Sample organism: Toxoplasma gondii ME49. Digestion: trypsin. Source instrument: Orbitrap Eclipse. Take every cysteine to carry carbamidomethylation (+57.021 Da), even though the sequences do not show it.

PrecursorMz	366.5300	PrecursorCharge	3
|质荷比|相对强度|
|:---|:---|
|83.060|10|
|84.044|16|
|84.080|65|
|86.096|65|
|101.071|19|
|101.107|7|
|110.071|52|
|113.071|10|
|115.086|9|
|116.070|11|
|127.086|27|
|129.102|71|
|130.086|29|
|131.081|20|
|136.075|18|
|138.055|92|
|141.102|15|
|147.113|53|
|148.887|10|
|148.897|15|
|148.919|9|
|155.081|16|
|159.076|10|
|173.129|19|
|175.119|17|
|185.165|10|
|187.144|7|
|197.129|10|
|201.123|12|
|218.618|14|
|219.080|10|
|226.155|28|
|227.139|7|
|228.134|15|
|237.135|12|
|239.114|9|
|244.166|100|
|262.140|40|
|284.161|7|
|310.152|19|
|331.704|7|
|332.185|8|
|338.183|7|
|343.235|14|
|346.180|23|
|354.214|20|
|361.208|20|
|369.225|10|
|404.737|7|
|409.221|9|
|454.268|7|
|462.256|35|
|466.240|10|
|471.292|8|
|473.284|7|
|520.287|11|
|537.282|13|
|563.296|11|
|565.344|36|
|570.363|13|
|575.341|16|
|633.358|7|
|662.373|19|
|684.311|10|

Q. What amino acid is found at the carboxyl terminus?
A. It is lysine (K).

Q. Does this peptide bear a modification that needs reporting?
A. Yes, the peptide bears oxidation on M2.

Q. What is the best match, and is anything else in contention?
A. AM(ox)ATHVQVPK
Posterior probability: 99%

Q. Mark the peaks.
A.
84.044 Q-NH3 immonium
84.080 K-NH3 immonium
101.071 Q immonium
101.107 K immonium
110.071 H immonium
129.102 y1-H2O
130.086 y1-NH3
147.113 y1
155.081 b2-CH4SO
219.080 b2
226.155 y2-H2O
227.139 y2-NH3
244.166 y2
310.152 int(ATH)
338.183 int(THV)
343.235 y3
354.214 y6++
404.737 y7++
409.221 int(ATHV)
454.268 y4-NH3
466.240 int(THVQ)
471.292 y4
563.296 b6-CH4SO
570.363 y5

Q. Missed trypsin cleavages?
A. The peptide contains none.

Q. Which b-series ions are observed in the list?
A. b2.

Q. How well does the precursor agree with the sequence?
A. Error -1.6 ppm vs. calculated m/z 366.5306.